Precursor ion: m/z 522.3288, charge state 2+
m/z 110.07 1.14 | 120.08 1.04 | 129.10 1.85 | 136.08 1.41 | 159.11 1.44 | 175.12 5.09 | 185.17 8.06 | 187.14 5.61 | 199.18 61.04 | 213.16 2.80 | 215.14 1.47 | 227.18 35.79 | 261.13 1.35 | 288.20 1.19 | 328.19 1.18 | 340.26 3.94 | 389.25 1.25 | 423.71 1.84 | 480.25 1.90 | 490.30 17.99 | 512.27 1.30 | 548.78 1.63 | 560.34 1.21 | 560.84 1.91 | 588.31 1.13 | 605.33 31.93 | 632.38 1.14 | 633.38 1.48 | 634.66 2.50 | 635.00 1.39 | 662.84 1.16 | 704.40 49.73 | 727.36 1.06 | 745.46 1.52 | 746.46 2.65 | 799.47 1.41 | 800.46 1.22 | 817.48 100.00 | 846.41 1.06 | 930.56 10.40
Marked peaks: y1+ +R at 175.12; y2+ +L at 288.20; y3+ +T at 389.25; y4+ +T at 490.30; y5+ +D at 605.33; y6+ +V at 704.40; y7+ +I at 817.48; y8+ +I at 930.56; b2+ +II at 227.18; b3+ +I at 340.26; y5-NH3+ at 588.31; y7-H2O+ at 799.47; y7-NH3+ at 800.46; a2+ at 199.18; internal-IV-CO at 185.17; internal-TL-CO at 187.14; internal-IV at 213.16; internal-TL at 215.14; internal-IVD at 328.19
Ranked matches:
1. IIIVDTTLR (0.99)
Molecular formula: C47H86N12O14
Error: +4.2 ppm
Explained intensity: 91%
Bonds covered: 8 of 8
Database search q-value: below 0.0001
Precursor neutral mass: 1042.643 Da
Residues the ladder does not order: none

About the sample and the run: Sample origin: Desulfofundulus sp. TPOSR. Conditions of this sample: strain: TPOSR (DSM 110707); genome: GCF_011393055.1; material: cells; treatment: lactate (20 mM) as electron donor; time: mid-exponential phase. The proteins underwent trypsin digestion. Instrument used: Orbitrap Exploris 480. Fragmentation used: HCD.